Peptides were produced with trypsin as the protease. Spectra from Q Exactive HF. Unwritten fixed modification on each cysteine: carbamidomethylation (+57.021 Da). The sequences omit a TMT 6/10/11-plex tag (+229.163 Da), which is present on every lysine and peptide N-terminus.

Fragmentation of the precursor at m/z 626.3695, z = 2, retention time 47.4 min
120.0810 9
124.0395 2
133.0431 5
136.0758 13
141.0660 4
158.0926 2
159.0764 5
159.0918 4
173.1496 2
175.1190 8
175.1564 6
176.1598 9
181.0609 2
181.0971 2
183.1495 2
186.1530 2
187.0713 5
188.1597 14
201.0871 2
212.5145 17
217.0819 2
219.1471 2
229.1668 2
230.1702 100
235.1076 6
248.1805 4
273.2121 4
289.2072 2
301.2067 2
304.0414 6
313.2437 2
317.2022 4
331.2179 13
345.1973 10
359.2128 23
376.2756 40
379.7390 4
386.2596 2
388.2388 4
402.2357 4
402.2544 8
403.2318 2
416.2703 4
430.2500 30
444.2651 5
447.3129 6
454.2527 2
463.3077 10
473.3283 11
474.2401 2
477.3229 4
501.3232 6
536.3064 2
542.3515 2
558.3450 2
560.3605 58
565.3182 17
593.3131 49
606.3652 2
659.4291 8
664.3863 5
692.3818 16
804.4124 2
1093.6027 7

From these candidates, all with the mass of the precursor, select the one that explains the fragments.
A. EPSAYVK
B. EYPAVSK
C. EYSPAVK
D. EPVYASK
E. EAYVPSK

Best fit: E
The counts of b and y ions that match are 2 for A, 3 for B, 2 for C, 3 for D and 8 for E.

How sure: secure, 99%
Labelled peaks: 136.0758 -> immonium Y | 230.1702 -> tag ion | 235.1076 -> internal AY | 331.2179 -> a1 | 359.2128 -> b1 | 376.2756 -> y1 | 402.2544 -> a2 | 403.2318 -> y5-NH3^2+ | 430.2500 -> b2 | 463.3077 -> y2 | 542.3515 -> y3-H2O | 560.3605 -> y3 | 565.3182 -> a3 | 593.3131 -> b3 | 659.4291 -> y4 | 664.3863 -> a4 | 692.3818 -> b4